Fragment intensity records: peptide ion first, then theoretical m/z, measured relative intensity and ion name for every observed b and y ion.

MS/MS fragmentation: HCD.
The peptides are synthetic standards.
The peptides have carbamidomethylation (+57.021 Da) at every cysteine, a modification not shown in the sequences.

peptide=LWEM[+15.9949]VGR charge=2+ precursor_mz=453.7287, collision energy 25
175.119	2	y1
232.140	6	y2
300.171	30	b2
331.209	5	y3
397.187	25	y6(2+)
429.213	3	b3
478.244	14	y4
576.249	1	b4
607.287	100	y5
793.366	27	y6

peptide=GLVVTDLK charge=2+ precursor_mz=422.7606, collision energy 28
147.113	19	y1
171.113	57	b2
260.197	72	y2
270.181	24	b3
337.708	17	y6(2+)
375.224	21	y3
476.271	66	y4
575.340	100	y5
674.408	100	y6

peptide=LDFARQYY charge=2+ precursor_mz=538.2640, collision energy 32
182.081	100	y1
229.118	26	b2
603.325	10	b5
629.304	10	y4
700.341	31	y5
731.383	16	b6
847.410	71	y6
894.447	21	b7
962.437	61	y7

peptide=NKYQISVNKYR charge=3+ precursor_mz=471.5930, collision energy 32
136.074	57	imm Y
175.119	35	y1
243.145	17	b2
290.664	12	y4(2+)
338.182	30	y2
340.198	9	y5(2+)
383.714	14	y6(2+)
406.208	15	b3
440.256	6	y7(2+)
466.277	34	y3
504.285	16	y8(2+)
534.267	29	b4
580.320	100	y4
585.817	29	y9(2+)
647.351	8	b5
679.389	46	y5
766.421	75	y6
879.505	41	y7
1007.563	17	y8

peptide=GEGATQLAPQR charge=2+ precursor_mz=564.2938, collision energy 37
175.119	34	y1
187.071	44	b2
244.093	53	b3
303.178	7	y2
315.130	16	b4
400.230	99	y3
471.267	100	y4
584.352	95	y5
712.410	60	y6
813.458	77	y7
884.495	16	y8
941.516	40	y9

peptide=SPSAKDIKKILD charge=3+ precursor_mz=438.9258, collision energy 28
134.045	9	y1
185.092	12	b2
247.129	4	y2
272.124	2	b3
308.705	2	y5(2+)
343.161	1	b4
365.247	100	y6(2+)
422.761	1	y7(2+)
471.256	2	b5
478.282	2	b9(2+)
486.808	5	y8(2+)
488.308	9	y4
522.327	8	y9(2+)
534.824	3	b10(2+)
565.843	59	y10(2+)
586.283	29	b6
591.366	5	b11(2+)
614.369	17	y11(2+)
616.403	11	y5
729.487	2	y6
844.514	2	y7

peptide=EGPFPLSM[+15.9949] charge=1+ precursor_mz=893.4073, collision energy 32
166.053	4	y1
187.071	2	b2
253.085	43	y2
284.124	6	b3
366.169	6	y3
431.193	3	b4
463.222	100	y4
528.245	5	b5
610.291	3	y5
641.329	4	b6
707.343	6	y6
728.361	2	b7

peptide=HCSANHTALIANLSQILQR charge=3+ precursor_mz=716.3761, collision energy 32
175.119	5	y1
298.097	12	b2
303.178	4	y2
354.138	15	b6(2+)
404.661	38	b7(2+)
416.262	9	y3
440.180	88	b8(2+)
496.722	100	b9(2+)
529.346	5	y4
553.264	30	b10(2+)
570.209	6	b5
588.783	24	b11(2+)
645.804	20	b12(2+)
657.404	16	y5
702.346	5	b13(2+)
707.268	5	b6
744.436	52	y6
809.891	3	b15(2+)
857.520	19	y7
879.353	5	b8
971.563	39	y8
992.437	11	b9
1042.600	70	y9
1155.684	29	y10
1268.769	22	y11
1339.806	12	y12
1440.853	5	y13

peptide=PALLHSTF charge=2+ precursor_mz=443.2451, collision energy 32
166.086	78	y1
169.097	100	b2
266.666	71	b5(2+)
267.134	35	y2
282.181	66	b3
310.182	47	b6(2+)
360.706	9	b7(2+)
395.265	24	b4
491.225	63	y4
532.324	30	b5
604.309	20	y5
619.356	7	b6
717.393	25	y6
788.430	41	y7

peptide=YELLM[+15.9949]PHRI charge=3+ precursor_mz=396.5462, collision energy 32
132.102	1	y1
213.135	2	y3(2+)
261.661	10	y4(2+)
288.203	8	y2
293.113	8	b2
335.179	10	y5(2+)
391.721	4	y6(2+)
406.197	3	b3
425.262	10	y3
448.263	1	y7(2+)
522.315	100	y4
669.350	17	y5
782.434	7	y6

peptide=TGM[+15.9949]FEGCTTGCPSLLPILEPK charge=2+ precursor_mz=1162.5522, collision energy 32
147.113	4	y1
159.076	2	b2
244.166	52	y2
306.112	23	b3
373.208	8	y3
453.180	7	b4
486.292	14	y4
582.223	9	b5
599.376	4	y5
639.244	4	b6
696.429	100	y6
799.275	5	b7
809.513	17	y7
900.323	3	b8
922.597	4	y8
1001.370	2	b9
1009.629	2	y9
1058.392	1	b10
1106.682	44	y10
1218.422	3	b11
1266.713	7	y11
1323.734	16	y12
1424.782	11	y13
1525.829	9	y14
1628.675	2	b15
1685.860	2	y15
1742.882	9	y16
1871.924	2	y17